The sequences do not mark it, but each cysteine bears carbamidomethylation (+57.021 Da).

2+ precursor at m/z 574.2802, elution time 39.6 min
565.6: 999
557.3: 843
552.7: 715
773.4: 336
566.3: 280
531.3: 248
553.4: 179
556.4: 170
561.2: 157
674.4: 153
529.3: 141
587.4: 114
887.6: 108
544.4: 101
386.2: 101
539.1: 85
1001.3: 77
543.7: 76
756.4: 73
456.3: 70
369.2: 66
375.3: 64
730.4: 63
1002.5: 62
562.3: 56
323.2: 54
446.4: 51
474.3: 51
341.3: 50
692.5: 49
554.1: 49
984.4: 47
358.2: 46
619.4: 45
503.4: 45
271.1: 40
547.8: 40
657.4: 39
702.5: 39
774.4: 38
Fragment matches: 565.6 -> precursor-H2O(2+), 773.4 -> b6, 561.2 -> b4, 674.4 -> b5, 587.4 -> y5, 887.6 -> b7, 756.4 -> b6-NH3, 456.3 -> y4-H2O, 375.3 -> y3, 562.3 -> b4 M+1, 446.4 -> b3, 474.3 -> y4, 984.4 -> b8-NH3, 358.2 -> y3-NH3, 657.4 -> b5-NH3, 702.5 -> y6, 774.4 -> b6 M+1
Best candidate: (+43.01)-MRDDIVNNK (70%)
Observed mass: 1146.546 Da

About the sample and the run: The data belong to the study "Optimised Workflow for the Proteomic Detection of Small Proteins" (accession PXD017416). The sample material stems from Bacillus subtilis subsp. subtilis str. 168. Sample details: strain: 168 trp+; material: cells; extract: Lys-C digest; method: LTQ Orbitrap Elite, CID. Fragmented using CID. MS2 resolution: low (0.5 m/z tolerance).